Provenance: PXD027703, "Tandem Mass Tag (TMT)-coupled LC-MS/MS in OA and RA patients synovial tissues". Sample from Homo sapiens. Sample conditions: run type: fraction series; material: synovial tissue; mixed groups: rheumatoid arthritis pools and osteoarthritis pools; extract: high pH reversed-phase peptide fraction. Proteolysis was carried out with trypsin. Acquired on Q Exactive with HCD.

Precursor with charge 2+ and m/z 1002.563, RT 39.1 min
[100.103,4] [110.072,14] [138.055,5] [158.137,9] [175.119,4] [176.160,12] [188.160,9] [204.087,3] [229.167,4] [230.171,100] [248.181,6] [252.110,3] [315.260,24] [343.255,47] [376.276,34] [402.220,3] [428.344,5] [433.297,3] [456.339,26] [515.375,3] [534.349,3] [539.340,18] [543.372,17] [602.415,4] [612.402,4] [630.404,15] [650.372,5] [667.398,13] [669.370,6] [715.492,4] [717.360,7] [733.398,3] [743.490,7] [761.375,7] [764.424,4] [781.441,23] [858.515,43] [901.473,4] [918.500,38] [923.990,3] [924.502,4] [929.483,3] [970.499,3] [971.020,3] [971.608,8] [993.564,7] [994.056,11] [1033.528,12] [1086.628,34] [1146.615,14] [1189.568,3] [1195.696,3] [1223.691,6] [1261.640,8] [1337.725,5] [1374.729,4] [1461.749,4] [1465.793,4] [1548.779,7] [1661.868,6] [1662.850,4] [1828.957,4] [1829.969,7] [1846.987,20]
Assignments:
* 376.28 = y1
* 539.34 = y2
* 667.40 = y3
* 781.44 = y4
* 918.50 = y5
* 1033.53 = y6
* 1146.62 = y7
* 1261.64 = y8
* 1374.73 = y9
* 1461.75 = y10
* 1548.78 = y11
* 1661.87 = y12
* 343.26 = b1
* 456.34 = b2
* 543.37 = b3
* 630.40 = b4
* 743.49 = b5
* 858.52 = b6
* 971.61 = b7
* 1086.63 = b8
* 1223.69 = b9
* 1337.73 = b10
* 669.37 = b10^2
* 1465.79 = b11
* 733.40 = b11^2
* 650.37 = y3-NH3
* 764.42 = y4-NH3
* 901.47 = y5-NH3
* 315.26 = a1
* 428.34 = a2
* 515.38 = a3
* 715.49 = a5
* 1195.70 = a9
* 993.56 = parent-H2O^2
* 994.06 = parent-NH3^2
* 252.11 = HN internal
* 110.07 = immonium H
* 230.17 = intact tag
First choice: [+229.1629]-LLSSLDIDHNQYK[+229.1629] (confidence 0.99)
Modified residues: a TMT 6/10/11-plex tag on the N-terminus and a TMT 6/10/11-plex tag on K13 | Share of listed intensity explained: 81% | Bonds covered: 12 of 12 | Neutral mass: 2003.111 Da | Order taken from the database: none